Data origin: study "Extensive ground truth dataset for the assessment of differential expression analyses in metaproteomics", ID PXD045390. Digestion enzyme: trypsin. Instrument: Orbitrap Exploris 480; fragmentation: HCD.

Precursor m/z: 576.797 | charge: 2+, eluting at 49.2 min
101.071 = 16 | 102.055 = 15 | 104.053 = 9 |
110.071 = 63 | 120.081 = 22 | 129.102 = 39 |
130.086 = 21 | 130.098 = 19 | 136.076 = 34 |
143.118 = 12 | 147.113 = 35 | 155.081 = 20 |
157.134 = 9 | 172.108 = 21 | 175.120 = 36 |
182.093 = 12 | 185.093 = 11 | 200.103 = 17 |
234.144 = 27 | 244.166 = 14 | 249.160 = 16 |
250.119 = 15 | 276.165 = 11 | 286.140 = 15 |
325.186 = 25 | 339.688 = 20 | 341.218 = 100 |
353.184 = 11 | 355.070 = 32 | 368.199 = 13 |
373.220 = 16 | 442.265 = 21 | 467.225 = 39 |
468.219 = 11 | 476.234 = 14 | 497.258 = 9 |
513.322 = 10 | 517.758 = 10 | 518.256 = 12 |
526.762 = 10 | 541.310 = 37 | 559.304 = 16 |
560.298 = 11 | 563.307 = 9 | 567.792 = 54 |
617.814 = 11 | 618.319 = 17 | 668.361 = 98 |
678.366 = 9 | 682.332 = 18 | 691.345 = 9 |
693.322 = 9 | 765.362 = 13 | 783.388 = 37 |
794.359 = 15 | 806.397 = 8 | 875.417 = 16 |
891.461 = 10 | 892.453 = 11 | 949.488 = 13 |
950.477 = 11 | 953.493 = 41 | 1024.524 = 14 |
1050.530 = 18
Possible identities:
1. QAGLDPETPPK (confidence 0.99)
Mods: none
Elemental formula: C50H81N13O18
Calculated mass: 1151.5823 Da
Bond coverage: 8 of 10
Measured neutral mass: 1151.579 Da
Matched peaks: 147.113 (y1+), 244.166 (y2+), 341.218 (y3+), 442.265 (y4+), 668.361 (y6+), 783.388 (y7+), 953.493 (y9+), 1024.524 (y10+), 200.103 (b2+), 129.102 (y1-H2O+), 130.086 (y1-NH3+), 182.093 (b2-H2O+), 353.184 (b4-NH3+), 467.225 (b5-H2O+), 693.322 (b7-H2O+), 101.071 (a1+), 172.108 (a2+), 567.792 (prec-H2O++), 286.140 (GLD internal), 102.055 (immonium E)
Likely co-fragmented peptide: RLAAEHGTDTLSEISK, 3+, precursor 576.63. Ions: 234.144 (y2+), 541.310 (b5+), 563.307 (y5+), 678.366 (b6+), 1050.530 (y10+)